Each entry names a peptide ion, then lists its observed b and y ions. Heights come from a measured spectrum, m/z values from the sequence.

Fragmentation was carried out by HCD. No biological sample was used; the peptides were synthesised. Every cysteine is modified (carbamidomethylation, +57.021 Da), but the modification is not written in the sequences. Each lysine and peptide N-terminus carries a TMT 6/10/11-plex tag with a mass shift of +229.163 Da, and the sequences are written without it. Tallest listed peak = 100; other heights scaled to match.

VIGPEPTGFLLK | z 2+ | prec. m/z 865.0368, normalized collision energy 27
329.2386 (100) "b(1)"
376.2757 (50) "y(1)"
442.3227 (100) "b(2)"
499.3441 (50) "b(3)"
700.9211 (25) "y(11)(2+)"
725.4395 (50) "b(5)"
1004.6342 (50) "y(7)"
1230.7295 (25) "y(9)"
1287.7510 (50) "y(10)"
1400.8351 (25) "y(11)"

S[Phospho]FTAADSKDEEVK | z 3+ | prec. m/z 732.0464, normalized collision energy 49
376.2757 (100) "y(1)"
397.1686 (13) "b(1)"
475.3441 (32) "y(2)"
604.3867 (8) "y(3)"
733.4293 (14) "y(4)"

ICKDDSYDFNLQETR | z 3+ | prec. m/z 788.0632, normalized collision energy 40
175.1190 (49) "y(1)"
276.1666 (61) "y(2)"
343.2543 (27) "b(1)"
405.2092 (11) "y(3)"
430.7751 (4) "b(3)(2+)"
488.2885 (31) "b(4)(2+)"
503.2849 (10) "b(2)"
533.2678 (12) "y(4)"
545.8020 (77) "b(5)(2+)"
589.3180 (16) "b(6)(2+)"
646.3519 (13) "y(5)"
670.8497 (9) "b(7)(2+)"
728.3632 (100) "b(8)(2+)"
760.3948 (15) "y(6)"
801.8973 (17) "b(9)(2+)"
858.9188 (46) "b(10)(2+)"
907.4632 (78) "y(7)"
915.4608 (7) "b(11)(2+)"
1010.4676 (12) "y(14)(2+)"
1022.4902 (17) "y(8)"
1090.5967 (5) "b(5)"
1185.5535 (10) "y(9)"
1272.5854 (48) "y(10)"
1387.6124 (18) "y(11)"
1455.7190 (3) "b(8)"
1502.6394 (6) "y(12)"